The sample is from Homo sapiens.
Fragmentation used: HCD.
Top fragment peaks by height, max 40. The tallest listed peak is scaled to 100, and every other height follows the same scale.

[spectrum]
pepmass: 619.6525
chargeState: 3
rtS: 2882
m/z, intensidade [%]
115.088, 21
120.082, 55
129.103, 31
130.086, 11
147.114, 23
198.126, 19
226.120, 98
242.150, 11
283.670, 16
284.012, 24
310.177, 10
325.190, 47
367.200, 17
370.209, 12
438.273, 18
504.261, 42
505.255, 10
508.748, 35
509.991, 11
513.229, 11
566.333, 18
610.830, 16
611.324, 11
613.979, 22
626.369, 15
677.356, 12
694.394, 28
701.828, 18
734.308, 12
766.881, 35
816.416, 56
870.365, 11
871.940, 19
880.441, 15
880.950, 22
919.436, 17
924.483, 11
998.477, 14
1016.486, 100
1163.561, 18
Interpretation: PQVIQQFPGKDDHGYK
Estimated probability: 99%
Modified residues: none | Matched intensity: 87% | Bonds covered: 13 of 15 | Precursor neutral mass: 1855.936 Da | Stretches of unproven order: G9-K10
Peaks accounted for:
m/z 147.114: y1
m/z 310.177: y2
m/z 367.200: y3
m/z 504.261: y4
m/z 734.308: y6
m/z 919.436: y8
m/z 1016.486: y9
m/z 508.748: y9^2+
m/z 1163.561: y10
m/z 766.881: y13^2+
m/z 816.416: y14^2+
m/z 880.441: y15^2+
m/z 226.120: b2
m/z 325.190: b3
m/z 438.273: b4
m/z 566.333: b5
m/z 694.394: b6
m/z 677.356: b12^2+
m/z 129.103: y1-H2O
m/z 130.086: y1-NH3
m/z 998.477: y9-H2O
m/z 701.828: y12-NH3^2+
m/z 871.940: y15-NH3^2+
m/z 610.830: b11-H2O^2+
m/z 611.324: b11-NH3^2+
m/z 198.126: a2
m/z 613.979: precursor-NH3^3+
m/z 242.150: internal IQ
m/z 370.209: internal IQQ
m/z 120.082: imm. F
m/z 880.950: y15^2+ iso1